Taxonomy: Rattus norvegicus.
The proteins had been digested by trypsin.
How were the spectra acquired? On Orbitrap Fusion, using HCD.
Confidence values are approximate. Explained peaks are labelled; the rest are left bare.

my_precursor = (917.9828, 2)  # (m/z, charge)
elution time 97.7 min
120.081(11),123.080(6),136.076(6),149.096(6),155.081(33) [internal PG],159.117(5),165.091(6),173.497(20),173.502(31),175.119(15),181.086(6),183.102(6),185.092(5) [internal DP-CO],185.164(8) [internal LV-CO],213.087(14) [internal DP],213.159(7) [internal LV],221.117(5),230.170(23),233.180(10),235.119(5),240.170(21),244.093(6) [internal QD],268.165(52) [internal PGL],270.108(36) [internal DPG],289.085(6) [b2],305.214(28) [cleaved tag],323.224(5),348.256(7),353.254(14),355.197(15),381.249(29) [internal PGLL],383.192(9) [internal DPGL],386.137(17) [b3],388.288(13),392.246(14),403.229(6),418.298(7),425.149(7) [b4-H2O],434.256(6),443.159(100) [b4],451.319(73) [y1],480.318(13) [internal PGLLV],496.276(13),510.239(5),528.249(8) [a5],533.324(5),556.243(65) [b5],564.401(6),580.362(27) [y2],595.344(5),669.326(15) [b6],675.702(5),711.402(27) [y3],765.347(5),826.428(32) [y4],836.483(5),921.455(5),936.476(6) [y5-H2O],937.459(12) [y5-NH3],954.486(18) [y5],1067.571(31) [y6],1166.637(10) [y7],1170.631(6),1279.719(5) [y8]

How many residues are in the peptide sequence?
13 residues long.

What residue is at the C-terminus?
Lysine [K].

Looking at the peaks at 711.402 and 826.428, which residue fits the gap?
The gap equals 115.026 and corresponds to aspartate (D), which has a residue mass of 115.027.

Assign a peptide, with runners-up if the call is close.
(+42.01)-MDPGLLVLQDMEK(+304.21)
Confidence: 0.99

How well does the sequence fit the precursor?
Calc. m/z 917.9843, error -1.7 ppm.